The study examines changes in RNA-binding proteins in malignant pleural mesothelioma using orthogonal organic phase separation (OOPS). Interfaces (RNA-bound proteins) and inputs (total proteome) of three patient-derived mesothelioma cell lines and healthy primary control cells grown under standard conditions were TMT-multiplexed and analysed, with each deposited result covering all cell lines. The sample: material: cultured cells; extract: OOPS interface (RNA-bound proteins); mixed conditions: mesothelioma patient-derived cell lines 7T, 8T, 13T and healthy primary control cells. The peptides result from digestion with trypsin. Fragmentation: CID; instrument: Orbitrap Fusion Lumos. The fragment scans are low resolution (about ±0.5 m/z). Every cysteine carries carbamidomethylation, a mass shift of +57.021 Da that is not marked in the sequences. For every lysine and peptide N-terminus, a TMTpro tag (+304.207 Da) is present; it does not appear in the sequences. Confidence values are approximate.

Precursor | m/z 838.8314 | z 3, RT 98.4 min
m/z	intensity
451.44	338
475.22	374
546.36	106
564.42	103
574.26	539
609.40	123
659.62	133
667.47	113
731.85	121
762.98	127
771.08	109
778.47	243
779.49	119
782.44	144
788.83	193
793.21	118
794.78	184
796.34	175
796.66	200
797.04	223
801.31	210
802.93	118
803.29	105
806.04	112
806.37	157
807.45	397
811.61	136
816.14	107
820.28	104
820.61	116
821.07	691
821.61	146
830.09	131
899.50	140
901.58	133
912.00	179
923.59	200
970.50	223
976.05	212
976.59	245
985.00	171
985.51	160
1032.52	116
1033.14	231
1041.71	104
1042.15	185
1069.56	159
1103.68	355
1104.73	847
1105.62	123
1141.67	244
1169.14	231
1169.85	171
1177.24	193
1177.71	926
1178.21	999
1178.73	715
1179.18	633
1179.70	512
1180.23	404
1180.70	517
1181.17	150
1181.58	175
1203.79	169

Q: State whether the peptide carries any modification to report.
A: No, there is none to report.

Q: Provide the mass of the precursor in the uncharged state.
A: It comes to 2513.472 Da, via (m/z − 1.00728) × 3.

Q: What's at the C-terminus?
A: K, lysine.

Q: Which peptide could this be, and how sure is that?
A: QIILEKEETEELK [99%]

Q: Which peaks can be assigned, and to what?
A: 451.44 -> y1, 546.36 -> b2, 564.42 -> y2, 667.47 -> b6^2, 796.66 -> b8^2, 807.45 -> y8^2, 901.58 -> b5, 923.59 -> y5, 976.05 -> b11^2 or y11-H2O^2, 985.00 -> y11^2, 1032.52 -> b12^2 or y12-H2O^2, 1041.71 -> y12^2

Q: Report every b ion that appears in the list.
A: b2, b5, b6 and b8.